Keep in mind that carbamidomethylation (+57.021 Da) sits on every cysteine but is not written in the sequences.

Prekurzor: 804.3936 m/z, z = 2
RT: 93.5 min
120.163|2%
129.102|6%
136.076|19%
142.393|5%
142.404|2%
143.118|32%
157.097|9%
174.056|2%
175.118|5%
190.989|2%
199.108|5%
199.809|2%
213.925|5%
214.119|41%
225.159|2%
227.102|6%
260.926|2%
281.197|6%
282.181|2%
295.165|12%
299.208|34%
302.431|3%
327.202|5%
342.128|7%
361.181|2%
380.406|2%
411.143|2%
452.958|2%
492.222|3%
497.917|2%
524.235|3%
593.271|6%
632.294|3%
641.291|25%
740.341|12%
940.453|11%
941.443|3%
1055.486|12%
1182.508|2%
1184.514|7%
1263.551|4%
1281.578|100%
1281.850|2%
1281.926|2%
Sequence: GVGIPEDSIFTMADR
Reliability: secure
Close rivals: none
Elemental formula: C69H110N18O24S
Calculated mass: 1606.7661 Da
Error: +4.1 ppm
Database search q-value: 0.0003
Protein match: Protein AMBP (AMBP, P02760)
Protein's organism: Homo sapiens
Precursor neutral mass: 1606.773 Da
Termini: one end was not made by the enzyme
Fragment annotation:
- y1, 175.12
- y3, 361.18
- y4, 492.22
- y5, 593.27
- y6, 740.34
- y8, 940.45
- y9, 1055.49
- y10, 1184.51
- y11, 1281.58
- y11++, 641.29
- b2, 157.10
- b3, 214.12
- b4, 327.20
- y11-H2O, 1263.55
- y11-H2O++, 632.29
- a2, 129.10
- a4, 299.21
- internal-PE-CO, 199.11
- internal-PE, 227.10
- internal-PED, 342.13

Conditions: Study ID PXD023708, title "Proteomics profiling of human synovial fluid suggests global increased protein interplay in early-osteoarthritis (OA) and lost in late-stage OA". The specimen is from Homo sapiens. Sample conditions: material: synovial fluid; clinical group: knee osteoarthritis. The peptides come from proteins digested with trypsin. Mass spectrometer Q Exactive HF-X, fragmentation HCD.